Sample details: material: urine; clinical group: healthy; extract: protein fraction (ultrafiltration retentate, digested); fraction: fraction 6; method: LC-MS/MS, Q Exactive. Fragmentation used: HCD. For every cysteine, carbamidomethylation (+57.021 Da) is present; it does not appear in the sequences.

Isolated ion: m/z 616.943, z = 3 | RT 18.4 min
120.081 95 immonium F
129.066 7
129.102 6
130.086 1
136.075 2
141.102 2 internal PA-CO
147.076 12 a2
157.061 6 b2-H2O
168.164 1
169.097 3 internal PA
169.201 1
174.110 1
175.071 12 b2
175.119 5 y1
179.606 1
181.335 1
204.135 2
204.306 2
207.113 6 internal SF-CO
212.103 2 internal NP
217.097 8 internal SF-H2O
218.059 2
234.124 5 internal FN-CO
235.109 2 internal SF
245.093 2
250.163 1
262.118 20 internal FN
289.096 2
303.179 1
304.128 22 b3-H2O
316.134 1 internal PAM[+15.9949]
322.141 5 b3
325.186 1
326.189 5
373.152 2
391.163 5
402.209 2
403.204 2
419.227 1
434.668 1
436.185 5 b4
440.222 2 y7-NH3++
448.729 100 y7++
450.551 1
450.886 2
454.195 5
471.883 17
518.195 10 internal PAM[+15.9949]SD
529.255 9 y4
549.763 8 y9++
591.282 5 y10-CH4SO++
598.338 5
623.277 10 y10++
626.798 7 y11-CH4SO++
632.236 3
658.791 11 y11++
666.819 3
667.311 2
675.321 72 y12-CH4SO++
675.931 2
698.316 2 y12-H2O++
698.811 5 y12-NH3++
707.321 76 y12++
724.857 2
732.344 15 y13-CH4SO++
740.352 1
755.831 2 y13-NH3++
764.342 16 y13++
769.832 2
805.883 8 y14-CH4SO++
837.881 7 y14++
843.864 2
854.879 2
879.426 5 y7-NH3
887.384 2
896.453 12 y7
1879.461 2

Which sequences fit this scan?
SSFNPAM[+15.9949]SDPNRPPCR [confident]

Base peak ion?
The signal at m/z 448.729 corresponds to y7++, namely the last 7 residues (PNRPPCR), charge 2+.

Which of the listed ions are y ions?
y1, y4, y7, y9, y10, y11, y12, y13 and y14.

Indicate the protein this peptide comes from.
Carboxypeptidase E (CPE, P16870), residues 286 to 301.

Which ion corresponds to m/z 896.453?
What appears at m/z 896.453 is y7, namely the last 7 residues (PNRPPCR), charge 1+.